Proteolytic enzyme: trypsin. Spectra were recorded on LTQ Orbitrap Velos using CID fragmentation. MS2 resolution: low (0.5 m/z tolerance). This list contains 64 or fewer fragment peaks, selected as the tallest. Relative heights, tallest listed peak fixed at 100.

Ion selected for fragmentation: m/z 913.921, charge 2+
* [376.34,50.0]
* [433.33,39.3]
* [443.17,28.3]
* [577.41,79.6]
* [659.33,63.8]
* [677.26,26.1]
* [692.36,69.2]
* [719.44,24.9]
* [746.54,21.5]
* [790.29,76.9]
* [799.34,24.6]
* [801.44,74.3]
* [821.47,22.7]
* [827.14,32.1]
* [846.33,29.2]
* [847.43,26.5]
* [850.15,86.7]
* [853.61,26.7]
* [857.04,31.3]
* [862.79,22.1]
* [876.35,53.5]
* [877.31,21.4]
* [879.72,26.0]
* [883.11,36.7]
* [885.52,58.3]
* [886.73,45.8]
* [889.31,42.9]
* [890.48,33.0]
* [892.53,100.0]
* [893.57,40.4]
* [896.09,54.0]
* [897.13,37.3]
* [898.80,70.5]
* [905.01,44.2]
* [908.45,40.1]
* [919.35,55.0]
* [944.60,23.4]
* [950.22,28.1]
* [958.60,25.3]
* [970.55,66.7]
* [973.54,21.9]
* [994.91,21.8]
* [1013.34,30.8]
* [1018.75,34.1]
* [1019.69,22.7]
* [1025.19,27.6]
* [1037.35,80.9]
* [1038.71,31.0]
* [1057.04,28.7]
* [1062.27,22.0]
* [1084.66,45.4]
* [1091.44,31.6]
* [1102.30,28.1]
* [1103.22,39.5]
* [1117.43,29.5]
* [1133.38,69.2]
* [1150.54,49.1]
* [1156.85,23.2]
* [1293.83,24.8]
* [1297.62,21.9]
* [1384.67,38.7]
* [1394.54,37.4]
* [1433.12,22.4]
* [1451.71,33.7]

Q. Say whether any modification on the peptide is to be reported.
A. Yes. The peptide carries the following: N-ethylmaleimide on C1 and a TMT 6/10/11-plex tag on K14.

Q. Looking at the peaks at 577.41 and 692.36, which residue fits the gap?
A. The step is 114.95; aspartate (D) has residue mass 115.03 and matches it.

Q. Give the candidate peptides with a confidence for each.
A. C(nem)DVSFLESEDGSGK(tmt) (confidence 0.99)

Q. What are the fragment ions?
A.
  376.34 y1 +K(tmt)
  433.33 y2 +G
  577.41 y4 +GS
  692.36 y5 +D
  821.47 y6 +E
  908.45 y7 +S
  1037.35 y8 +E
  1150.54 y9 +L
  1297.62 y10 +F
  1384.67 y11 +S
  443.17 b3 +C(nem)DV
  677.26 b5 +SF
  790.29 b6 +L
  919.35 b7 +E
  1394.54 b12
  659.33 b5-H2O
  1117.43 b9-H2O
  905.01 prec-H2O^2+

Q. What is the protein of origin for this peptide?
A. Hexokinase-2 (Hk2, O08528), residues 886 to 899.

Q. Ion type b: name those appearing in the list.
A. b3, b5, b6, b7 and b12.

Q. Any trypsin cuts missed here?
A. No site was missed.